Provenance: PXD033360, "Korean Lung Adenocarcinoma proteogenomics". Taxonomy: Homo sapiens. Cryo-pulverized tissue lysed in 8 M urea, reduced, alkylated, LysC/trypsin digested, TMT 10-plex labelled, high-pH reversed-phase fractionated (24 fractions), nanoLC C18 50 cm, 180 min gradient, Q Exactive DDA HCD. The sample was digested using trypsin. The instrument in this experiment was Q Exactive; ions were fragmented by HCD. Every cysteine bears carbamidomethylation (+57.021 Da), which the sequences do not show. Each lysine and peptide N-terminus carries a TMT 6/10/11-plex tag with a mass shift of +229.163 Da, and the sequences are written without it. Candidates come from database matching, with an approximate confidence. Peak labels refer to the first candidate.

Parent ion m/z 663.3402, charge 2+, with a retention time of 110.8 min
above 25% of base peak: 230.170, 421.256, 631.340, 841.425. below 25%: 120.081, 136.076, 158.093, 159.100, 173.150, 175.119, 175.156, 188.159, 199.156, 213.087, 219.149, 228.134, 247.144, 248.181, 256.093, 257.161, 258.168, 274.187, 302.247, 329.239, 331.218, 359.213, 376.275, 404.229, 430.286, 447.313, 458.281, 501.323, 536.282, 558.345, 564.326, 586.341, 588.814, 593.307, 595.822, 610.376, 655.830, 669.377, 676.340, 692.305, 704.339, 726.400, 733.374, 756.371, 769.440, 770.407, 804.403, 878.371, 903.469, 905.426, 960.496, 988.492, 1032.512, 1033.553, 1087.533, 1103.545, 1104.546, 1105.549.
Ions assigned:
mz,ion
175.12,y1+
274.19,y2+
421.26,y3+
536.28,y4+
593.31,y5+
359.21,b1+
458.28,b2+
586.34,b3+
733.37,b4+
905.43,b6+
158.09,y1-NH3+
257.16,y2-NH3+
404.23,y3-NH3+
676.34,y6-CH4SO+
804.40,y7-CH4SO+
903.47,y8-CH4SO+
669.38,b4-CH4SO+
726.40,b5-CH4SO+
841.43,b6-CH4SO+
988.49,b7-CH4SO+
331.22,a1+
430.29,a2+
558.35,a3+
631.34,prec-CH4SO++
120.08,F immonium
230.17,tag ion
Best hit: EVQM(+15.99)GDFVR [confident]
Modifications: oxidation on M4
Chemical formula: C54[13C]4H93N14[15N]O18S
Theoretical neutral mass: 1324.6648 Da
Precursor mass error: +0.8 ppm
Explained intensity: 72%
Species: Homo sapiens